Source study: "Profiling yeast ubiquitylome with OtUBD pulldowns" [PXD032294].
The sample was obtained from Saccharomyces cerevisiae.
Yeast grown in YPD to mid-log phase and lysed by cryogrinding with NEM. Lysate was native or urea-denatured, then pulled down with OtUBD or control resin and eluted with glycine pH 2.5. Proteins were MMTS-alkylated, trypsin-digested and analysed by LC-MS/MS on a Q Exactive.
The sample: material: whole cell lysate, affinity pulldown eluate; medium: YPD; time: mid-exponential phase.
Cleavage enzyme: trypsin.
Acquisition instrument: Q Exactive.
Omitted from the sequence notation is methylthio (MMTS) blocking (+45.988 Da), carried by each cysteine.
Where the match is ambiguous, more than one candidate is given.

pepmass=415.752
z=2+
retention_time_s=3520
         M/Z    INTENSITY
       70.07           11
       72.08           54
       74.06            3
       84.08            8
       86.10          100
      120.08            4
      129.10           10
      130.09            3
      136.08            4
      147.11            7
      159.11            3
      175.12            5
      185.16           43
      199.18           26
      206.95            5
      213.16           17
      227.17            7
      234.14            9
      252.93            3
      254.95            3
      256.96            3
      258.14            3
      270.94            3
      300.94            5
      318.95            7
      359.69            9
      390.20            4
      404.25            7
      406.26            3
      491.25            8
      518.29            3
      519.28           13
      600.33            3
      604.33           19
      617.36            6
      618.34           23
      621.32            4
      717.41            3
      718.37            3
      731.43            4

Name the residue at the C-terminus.
That is lysine (K).

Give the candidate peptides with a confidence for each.
LLLTNEK 0.98

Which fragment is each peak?
147.11 y1+, 390.20 y3+, 491.25 y4+, 604.33 y5+, 717.41 y6+, 227.17 b2+, 129.10 y1-H2O+, 130.09 y1-NH3+, 258.14 y2-H2O+, 199.18 a2+, 74.06 imm T, 84.08 imm K-NH3, 86.10 imm L/I

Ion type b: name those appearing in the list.
b2.